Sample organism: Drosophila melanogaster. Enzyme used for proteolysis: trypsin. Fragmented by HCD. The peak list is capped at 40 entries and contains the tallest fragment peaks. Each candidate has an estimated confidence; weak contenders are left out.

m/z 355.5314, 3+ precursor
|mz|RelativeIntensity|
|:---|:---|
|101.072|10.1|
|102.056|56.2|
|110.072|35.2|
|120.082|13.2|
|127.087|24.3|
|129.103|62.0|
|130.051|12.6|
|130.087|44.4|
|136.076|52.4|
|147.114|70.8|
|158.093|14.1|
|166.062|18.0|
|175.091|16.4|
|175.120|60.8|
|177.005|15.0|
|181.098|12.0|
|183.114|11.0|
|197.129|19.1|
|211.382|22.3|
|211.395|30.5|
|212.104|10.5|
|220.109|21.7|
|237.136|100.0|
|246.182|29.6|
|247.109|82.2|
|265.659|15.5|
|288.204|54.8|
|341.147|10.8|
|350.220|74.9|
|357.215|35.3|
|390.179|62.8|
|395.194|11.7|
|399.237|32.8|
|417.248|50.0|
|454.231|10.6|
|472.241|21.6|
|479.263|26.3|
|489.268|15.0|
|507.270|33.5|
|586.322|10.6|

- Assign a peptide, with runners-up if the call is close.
    VHIEPNEVK (99%)

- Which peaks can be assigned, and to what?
  102.056 imm E | 110.072 imm H | 129.103 y1-H2O | 130.087 y1-NH3 | 147.114 y1 | 237.136 b2 | 246.182 y2 | 341.147 EPN internal | 350.220 b3 | 357.215 y3-H2O | 454.231 IEPN internal | 472.241 y4-NH3 | 479.263 b4 | 489.268 y4 | 586.322 y5

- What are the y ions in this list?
  y1, y2, y4 and y5.